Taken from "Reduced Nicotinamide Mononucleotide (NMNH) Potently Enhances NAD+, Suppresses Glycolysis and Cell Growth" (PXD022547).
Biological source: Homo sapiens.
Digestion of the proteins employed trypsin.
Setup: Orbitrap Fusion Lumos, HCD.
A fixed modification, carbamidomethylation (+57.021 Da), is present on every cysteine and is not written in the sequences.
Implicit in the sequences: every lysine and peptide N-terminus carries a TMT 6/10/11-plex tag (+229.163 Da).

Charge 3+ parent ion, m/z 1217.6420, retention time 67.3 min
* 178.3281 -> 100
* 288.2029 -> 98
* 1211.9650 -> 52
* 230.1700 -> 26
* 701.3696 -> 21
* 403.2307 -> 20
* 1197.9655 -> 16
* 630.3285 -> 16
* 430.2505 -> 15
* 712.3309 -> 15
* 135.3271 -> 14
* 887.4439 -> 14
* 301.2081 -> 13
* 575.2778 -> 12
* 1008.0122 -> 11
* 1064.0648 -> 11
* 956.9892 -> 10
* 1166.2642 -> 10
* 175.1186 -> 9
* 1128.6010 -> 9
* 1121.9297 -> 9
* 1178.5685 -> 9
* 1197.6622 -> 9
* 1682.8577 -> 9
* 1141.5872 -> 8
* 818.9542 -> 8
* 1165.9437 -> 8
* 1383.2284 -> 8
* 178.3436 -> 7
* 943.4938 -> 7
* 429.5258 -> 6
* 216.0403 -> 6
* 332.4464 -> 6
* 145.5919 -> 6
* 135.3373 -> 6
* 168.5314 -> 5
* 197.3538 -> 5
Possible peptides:
1) AEAEAWYQTKFETLQAQAGKHGDDLR	0.99
Mods: only the fixed ones
Formula: C154[13C]12H255N40[15N]3O49
Monoisotopic mass: 3649.9097 Da
Precursor mass error: -1.5 ppm
Explained intensity: 57%
Backbone bonds with an ion: 14 of 25
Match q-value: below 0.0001
Assigned peaks:
- 175.1186: y1 +R
- 288.2029: y2 +L
- 403.2307: y3 +D
- 575.2778: y5 +GD
- 712.3309: y6 +H
- 1197.6622: y9 +AGK
- 301.2081: b1 +A
- 430.2505: b2 +E
- 630.3285: b4 +AE
- 701.3696: b5 +A
- 887.4439: b6 +W
- 1178.5685: b8 +YQ
- 956.9892: b12²⁺
- 1064.0648: b14²⁺ +TL
- 1211.9650: precursor-NH3³⁺
- 230.1700: tag ion